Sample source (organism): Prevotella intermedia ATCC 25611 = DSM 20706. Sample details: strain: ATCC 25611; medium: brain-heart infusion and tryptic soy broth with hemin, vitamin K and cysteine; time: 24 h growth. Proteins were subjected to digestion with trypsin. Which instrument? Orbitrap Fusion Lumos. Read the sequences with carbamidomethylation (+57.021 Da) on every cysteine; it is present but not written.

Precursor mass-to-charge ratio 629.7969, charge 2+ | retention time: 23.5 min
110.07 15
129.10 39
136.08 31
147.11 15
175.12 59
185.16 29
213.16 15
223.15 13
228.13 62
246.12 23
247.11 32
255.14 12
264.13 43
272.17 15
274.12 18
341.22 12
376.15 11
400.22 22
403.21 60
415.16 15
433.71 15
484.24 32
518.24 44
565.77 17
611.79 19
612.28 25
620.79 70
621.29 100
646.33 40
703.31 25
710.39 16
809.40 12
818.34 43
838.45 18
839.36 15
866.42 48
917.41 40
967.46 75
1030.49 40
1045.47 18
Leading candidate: QYTGYKDMPR
How sure: almost certain
Modifications: none
Elemental formula: C55H83N15O17S
Theoretical neutral mass: 1257.5812 Da
Precursor error: -1.6 ppm
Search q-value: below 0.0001
Peaks accounted for: 175.12 -> y1 | 272.17 -> y2 | 403.21 -> y3 | 518.24 -> y4 | 646.33 -> y5 | 809.40 -> y6 | 866.42 -> y7 | 433.71 -> y7(2+) | 967.46 -> y8 | 484.24 -> y8(2+) | 565.77 -> y9(2+) | 255.14 -> y2-NH3 | 274.12 -> b2-H2O | 376.15 -> b3-NH3 | 839.36 -> b7-NH3 | 264.13 -> a2 | 620.79 -> p-H2O(2+) | 621.29 -> p-NH3(2+) | 136.08 -> immonium Y
Probable second peptide in the scan: VQIVDNNNGER, charge 2, m/z 629.31; its peaks: 228.13 -> b2 | 341.22 -> b3 | 703.31 -> y6 | 818.34 -> y7 | 917.41 -> y8 | 1030.49 -> y9